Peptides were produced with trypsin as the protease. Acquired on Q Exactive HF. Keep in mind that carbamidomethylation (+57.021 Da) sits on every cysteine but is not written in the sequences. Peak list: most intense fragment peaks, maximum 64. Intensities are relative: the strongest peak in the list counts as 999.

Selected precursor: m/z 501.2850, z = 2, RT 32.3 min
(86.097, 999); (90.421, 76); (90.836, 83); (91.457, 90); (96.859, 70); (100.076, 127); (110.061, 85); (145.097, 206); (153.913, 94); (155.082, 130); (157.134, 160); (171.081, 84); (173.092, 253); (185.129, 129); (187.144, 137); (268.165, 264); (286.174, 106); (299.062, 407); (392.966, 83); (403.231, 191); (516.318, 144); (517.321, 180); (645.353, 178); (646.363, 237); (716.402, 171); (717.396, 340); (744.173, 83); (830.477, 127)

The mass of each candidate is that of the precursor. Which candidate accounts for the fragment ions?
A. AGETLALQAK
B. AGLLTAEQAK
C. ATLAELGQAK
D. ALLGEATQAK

ATLAELGQAK, option C.

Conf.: 0.99
Matched peaks: immonium L/I (86.097), a2 (145.097), b2-H2O (155.082), int. LA-CO (157.134), b2 (173.092), int. LA (185.129), b3-H2O (268.165), b3 (286.174), y4 (403.231), y5 (516.318), y6 (645.353), y7 (716.402)